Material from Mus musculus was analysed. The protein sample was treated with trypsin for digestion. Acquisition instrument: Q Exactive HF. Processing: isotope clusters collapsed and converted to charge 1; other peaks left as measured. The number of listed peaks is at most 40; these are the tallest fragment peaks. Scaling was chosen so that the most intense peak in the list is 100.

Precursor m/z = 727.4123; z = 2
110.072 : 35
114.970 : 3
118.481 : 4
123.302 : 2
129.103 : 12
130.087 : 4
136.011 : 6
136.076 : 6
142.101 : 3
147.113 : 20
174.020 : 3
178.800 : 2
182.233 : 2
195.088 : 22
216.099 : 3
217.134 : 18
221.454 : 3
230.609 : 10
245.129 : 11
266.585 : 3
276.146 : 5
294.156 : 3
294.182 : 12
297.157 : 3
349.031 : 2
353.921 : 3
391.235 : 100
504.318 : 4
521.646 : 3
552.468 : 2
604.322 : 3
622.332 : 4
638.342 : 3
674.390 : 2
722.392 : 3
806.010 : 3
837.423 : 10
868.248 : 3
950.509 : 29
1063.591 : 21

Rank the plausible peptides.
HGVNTISQIIPFK
P(correct): 0.99

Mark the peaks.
{"imm(H)": 110.072, "y1-H2O": 129.103, "y1-NH3": 130.087, "y1": 147.113, "b2": 195.088, "internal NT": 216.099, "internal PF-CO": 217.134, "internal PF": 245.129, "b3-H2O": 276.146, "b3": 294.156, "y2": 294.182, "y3": 391.235, "y4": 504.318, "b6-H2O": 604.322, "b6": 622.332, "b8": 837.423, "b9": 950.509, "b10": 1063.591}

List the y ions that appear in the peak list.
y1, y2, y3 and y4.

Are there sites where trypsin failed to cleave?
No missed cleavages.

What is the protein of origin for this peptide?
Ribosomal L1 domain-containing protein 1 (Rsl1d1, Q8BVY0), residues 120 to 132.

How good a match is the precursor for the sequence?
By calculation the m/z is 727.4117, which means an error of +0.8 ppm.